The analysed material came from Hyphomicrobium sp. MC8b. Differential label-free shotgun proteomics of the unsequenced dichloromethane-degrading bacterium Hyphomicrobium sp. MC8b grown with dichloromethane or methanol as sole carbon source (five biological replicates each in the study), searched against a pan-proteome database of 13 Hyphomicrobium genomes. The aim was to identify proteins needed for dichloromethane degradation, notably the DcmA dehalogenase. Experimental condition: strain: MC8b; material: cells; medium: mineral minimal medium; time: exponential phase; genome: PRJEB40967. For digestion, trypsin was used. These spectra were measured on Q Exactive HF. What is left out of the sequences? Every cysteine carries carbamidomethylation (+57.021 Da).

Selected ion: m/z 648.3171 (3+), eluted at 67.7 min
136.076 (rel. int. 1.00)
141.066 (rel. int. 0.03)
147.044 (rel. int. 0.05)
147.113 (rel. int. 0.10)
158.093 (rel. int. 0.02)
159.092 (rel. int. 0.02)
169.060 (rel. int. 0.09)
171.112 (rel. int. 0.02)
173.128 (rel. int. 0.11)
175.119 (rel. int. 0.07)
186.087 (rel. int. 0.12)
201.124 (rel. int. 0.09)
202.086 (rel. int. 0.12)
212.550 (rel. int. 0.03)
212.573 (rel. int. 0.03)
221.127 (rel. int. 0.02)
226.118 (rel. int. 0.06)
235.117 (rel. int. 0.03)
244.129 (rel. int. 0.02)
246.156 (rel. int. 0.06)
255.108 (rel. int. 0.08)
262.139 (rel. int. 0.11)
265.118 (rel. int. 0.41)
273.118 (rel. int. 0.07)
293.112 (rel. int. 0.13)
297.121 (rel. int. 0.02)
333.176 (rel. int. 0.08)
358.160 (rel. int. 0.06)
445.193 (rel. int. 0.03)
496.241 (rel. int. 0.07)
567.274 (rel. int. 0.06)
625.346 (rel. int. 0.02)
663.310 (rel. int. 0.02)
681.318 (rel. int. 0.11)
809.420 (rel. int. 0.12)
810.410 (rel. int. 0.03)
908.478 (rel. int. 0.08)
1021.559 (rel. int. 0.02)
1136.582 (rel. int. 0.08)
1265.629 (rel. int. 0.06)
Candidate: YEGQSLEDIVKNAYADK
Assignment confidence: very high, 99%
Other possibilities: none found
Mods: none
Molecular formula: C85H131N21O31
Precursor error: -1.3 ppm
Intensity explained: 81%
Backbone bonds with an ion: 12 of 16
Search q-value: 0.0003
Residues the ladder does not order: Y1-E2, G3-L6
Peak assignments:
  136.076 immonium Y
  147.113 y1
  158.093 GQ-CO internal
  173.128 SL-CO internal
  186.087 GQ internal
  201.124 SL internal
  244.129 y2-H2O
  255.108 GQS-H2O internal
  262.139 y2
  265.118 a2
  273.118 GQS internal
  293.112 b2
  333.176 y3
  358.160 LED internal
  445.193 SLED internal
  496.241 y4
  567.274 y5
  663.310 y6-H2O
  681.318 y6
  809.420 y7
  908.478 y8
  1021.559 y9
  1136.582 y10
  1265.629 y11